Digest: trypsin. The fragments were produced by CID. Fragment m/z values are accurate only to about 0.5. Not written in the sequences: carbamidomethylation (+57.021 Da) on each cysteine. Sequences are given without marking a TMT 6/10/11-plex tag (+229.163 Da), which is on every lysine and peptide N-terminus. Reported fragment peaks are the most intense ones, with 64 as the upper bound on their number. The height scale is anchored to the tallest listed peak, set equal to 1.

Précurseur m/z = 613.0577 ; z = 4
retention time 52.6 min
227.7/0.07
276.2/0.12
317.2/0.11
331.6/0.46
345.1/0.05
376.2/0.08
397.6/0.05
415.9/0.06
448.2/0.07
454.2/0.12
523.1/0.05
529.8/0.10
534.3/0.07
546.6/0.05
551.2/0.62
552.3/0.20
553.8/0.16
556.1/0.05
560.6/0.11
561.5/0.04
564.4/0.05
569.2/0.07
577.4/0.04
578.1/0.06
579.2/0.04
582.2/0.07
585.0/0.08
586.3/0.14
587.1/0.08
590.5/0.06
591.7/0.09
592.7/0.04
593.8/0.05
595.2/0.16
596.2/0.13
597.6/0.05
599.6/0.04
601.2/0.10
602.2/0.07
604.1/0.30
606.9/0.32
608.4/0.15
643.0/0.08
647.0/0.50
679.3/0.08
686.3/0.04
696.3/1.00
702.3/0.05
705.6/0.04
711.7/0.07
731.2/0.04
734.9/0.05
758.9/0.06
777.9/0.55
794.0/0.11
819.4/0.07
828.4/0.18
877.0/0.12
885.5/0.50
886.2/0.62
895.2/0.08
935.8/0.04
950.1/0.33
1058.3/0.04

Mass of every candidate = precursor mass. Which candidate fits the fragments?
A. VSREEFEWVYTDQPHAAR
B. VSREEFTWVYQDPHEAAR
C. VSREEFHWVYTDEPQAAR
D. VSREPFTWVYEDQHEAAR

Choose A, VSREEFEWVYTDQPHAAR.

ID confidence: near certain
Annotated peaks: 696.3 b9++, 886.2 b12++, 551.2 y5, 777.9 b10++, 647.0 b8++, 950.1 b13++, 552.3 y5 isotope, 828.4 b11++, 553.8 b7++, 608.4 p-H2O++++, 454.2 y4, 276.2 y5++, 877.0 b12-H2O++, 317.2 y3, 529.8 y9++, 679.3 y6, 227.7 y4++